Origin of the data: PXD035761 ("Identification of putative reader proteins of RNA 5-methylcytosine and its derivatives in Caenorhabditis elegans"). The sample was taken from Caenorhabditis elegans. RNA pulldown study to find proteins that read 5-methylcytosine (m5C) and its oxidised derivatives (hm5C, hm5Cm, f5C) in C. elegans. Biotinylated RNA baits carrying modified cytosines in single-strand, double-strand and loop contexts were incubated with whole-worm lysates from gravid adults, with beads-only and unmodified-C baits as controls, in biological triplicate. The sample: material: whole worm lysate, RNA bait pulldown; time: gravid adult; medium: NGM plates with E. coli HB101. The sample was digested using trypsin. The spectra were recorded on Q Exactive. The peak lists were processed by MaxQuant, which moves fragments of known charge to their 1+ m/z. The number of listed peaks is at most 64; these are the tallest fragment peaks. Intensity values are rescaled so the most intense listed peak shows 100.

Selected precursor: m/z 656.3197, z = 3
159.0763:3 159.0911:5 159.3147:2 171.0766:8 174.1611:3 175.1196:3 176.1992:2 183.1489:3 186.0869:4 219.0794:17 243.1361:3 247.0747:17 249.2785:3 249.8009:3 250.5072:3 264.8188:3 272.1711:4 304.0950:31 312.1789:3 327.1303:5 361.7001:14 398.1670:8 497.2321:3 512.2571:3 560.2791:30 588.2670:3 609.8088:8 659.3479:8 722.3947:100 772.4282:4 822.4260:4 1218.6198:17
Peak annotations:
175.12 y1+
219.08 a2+
247.07 b2+
304.10 b3+
312.18 y2+
327.13 int. PND
361.70 y6++
398.17 int. PNDA
497.23 int. PNDAV
512.26 y4+
609.81 y11++
722.39 y6+
1218.62 y11+
Best candidate: DMGIAFNPNDAVPIAEHR (0.90)
Modified residues: none | Precursor error: +0.3 ppm | Share of listed intensity explained: 71% | Protein match: Nucleolar protein 16 (nol-16, Q94402) | Measured neutral mass: 1965.937 Da | Residues whose order the peaks leave open: D1-M2, I4-N7, P8-V12, P13-I14, A15-E16